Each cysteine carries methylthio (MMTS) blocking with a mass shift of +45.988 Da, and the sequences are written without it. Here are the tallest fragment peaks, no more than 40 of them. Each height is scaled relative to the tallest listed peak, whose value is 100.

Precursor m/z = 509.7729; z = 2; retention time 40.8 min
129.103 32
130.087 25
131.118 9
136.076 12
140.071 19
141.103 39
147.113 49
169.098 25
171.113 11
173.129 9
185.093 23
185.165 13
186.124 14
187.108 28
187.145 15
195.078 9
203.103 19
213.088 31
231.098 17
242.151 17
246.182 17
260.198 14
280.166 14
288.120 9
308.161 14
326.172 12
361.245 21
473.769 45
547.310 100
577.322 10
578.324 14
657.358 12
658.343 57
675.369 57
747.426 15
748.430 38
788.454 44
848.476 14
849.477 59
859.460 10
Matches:
  ETLQGETLK [0.99]
Elemental formula: C43H75N11O17; Calculated mass: 1017.5342 Da; Precursor error: -2.9 ppm; Measured neutral mass: 1017.531 Da; Order not shown by the fragments: E1-T2, G5-E6
Peaks accounted for:
147.11 y1
260.20 y2
361.25 y3
547.31 y5
675.37 y6
788.45 y7
231.10 b2
129.10 y1-H2O
130.09 y1-NH3
657.36 y6-H2O
658.34 y6-NH3
213.09 b2-H2O
326.17 b3-H2O
203.10 a2
242.15 int LQ
288.12 int GET

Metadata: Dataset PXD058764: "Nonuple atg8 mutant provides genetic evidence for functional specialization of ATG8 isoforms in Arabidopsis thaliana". The sample was taken from Arabidopsis thaliana. Sample conditions: strain: Col-0; material: seedlings, 7-day-old; extract: streptavidin pull-down of biotinylated proteins, on-bead trypsin digest. Digestion: trypsin. For these measurements the instrument was Orbitrap Exploris 480 and fragmentation was done by HCD.